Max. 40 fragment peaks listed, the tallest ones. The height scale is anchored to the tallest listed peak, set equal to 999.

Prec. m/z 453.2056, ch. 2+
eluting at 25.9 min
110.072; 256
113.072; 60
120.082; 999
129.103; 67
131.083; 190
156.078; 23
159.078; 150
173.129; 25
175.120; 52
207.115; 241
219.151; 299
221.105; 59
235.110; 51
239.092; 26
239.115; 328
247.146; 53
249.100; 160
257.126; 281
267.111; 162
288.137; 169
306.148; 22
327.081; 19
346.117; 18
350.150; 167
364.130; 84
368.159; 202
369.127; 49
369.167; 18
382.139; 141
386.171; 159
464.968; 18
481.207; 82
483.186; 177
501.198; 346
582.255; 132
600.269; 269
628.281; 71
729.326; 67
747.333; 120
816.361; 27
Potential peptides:
* ASFVDEHT (confidence 0.99)
Mods: none
Molecular formula: C39H56N10O15
Precursor error: +4.4 ppm
Backbone bonds with an ion: 5 of 7
From protein: Thioredoxin reductase 2, mitochondrial (TXNRD2, Q9NNW7)
Organism: Homo sapiens
Neutral mass: 904.397 Da
Residues whose order the peaks leave open: A1-S2, H7-T8
Peak identities:
| m/z | ion |
|---|---|
| 257.126 | y(2) |
| 386.171 | y(3) |
| 501.198 | y(4) |
| 600.269 | y(5) |
| 747.333 | y(6) |
| 159.078 | b(2) |
| 306.148 | b(3) |
| 239.115 | y(2)-H2O |
| 368.159 | y(3)-H2O |
| 483.186 | y(4)-H2O |
| 582.255 | y(5)-H2O |
| 729.326 | y(6)-H2O |
| 816.361 | y(7)-H2O |
| 288.137 | b(3)-H2O |
| 131.083 | a(2) |
| 207.115 | SF-CO internal |
| 219.151 | FV-CO internal |
| 235.110 | SF internal |
| 247.146 | FV internal |
| 249.100 | EH-H2O internal |
| 267.111 | EH internal |
| 364.130 | DEH-H2O internal |
| 382.139 | DEH internal |
| 481.207 | VDEH internal |
| 110.072 | imm H |
| 120.082 | imm F |

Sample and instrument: organism=Homo sapiens. MS2 fragmentation method: HCD.